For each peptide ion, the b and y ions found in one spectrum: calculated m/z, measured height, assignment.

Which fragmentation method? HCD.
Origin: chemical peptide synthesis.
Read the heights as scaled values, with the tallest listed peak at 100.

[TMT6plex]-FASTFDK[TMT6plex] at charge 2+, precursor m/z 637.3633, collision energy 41
376.276 [100.00] = y1
377.239 [56.01] = b1
448.276 [35.01] = b2
491.303 [21.00] = y2
535.308 [28.00] = b3
636.355 [18.01] = b4
638.371 [18.01] = y3
739.419 [11.00] = y4
783.424 [8.00] = b5
826.451 [20.00] = y5
897.488 [20.00] = y6
898.451 [31.01] = b6

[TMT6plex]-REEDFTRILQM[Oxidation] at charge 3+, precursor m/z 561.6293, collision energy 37
166.053 [20.00] = y1
193.639 [6.32] = b1(2+)
258.161 [6.32] = b2(2+)
322.682 [14.73] = b3(2+)
380.195 [100.00] = b4(2+)
386.271 [2.11] = b1
453.730 [7.37] = b5(2+)
504.253 [7.37] = b6(2+)
515.314 [2.11] = b2
582.304 [14.73] = b7(2+)
638.846 [6.32] = b8(2+)
676.381 [2.11] = y5
695.388 [20.00] = b9(2+)
759.417 [20.00] = b10(2+)
924.497 [9.47] = y7

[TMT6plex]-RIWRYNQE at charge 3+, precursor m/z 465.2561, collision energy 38
148.060 [36.35] = y1
193.639 [45.46] = b1(2+)
250.181 [6.82] = b2(2+)
386.271 [9.09] = b1
421.272 [22.73] = b4(2+)
502.803 [63.62] = b5(2+)
559.825 [100.00] = b6(2+)
623.854 [9.09] = b7(2+)
685.435 [13.64] = b3
895.406 [13.64] = y6
1008.490 [13.64] = y7

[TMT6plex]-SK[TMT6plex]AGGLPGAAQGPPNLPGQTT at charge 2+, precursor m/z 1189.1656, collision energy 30
349.172 [2.00] = y3
503.246 [100.00] = y5
616.330 [18.01] = y6
634.890 [3.00] = b10(2+)
674.460 [5.00] = b2
698.919 [12.00] = b11(2+)
727.430 [30.00] = b12(2+)
745.497 [8.00] = b3
775.956 [7.00] = b13(2+)
802.519 [5.00] = b4
827.426 [7.00] = y8
859.540 [12.00] = b5
881.504 [50.98] = b15(2+)
924.479 [50.98] = y9
938.046 [93.99] = b16(2+)
972.624 [79.00] = b6
981.500 [26.00] = y10
986.573 [1.00] = b17(2+)
1015.083 [5.00] = b18(2+)
1069.677 [2.00] = b7
1079.113 [14.00] = b19(2+)
1109.559 [3.00] = y11
1126.698 [6.00] = b8
1129.636 [10.00] = b20(2+)
1197.736 [24.00] = b9
1268.773 [28.00] = b10
1308.654 [1.00] = y14
1396.831 [45.00] = b11
1405.707 [15.00] = y15
1453.853 [47.00] = b12
1550.906 [2.00] = b13
1762.001 [8.00] = b15
1875.085 [17.00] = b16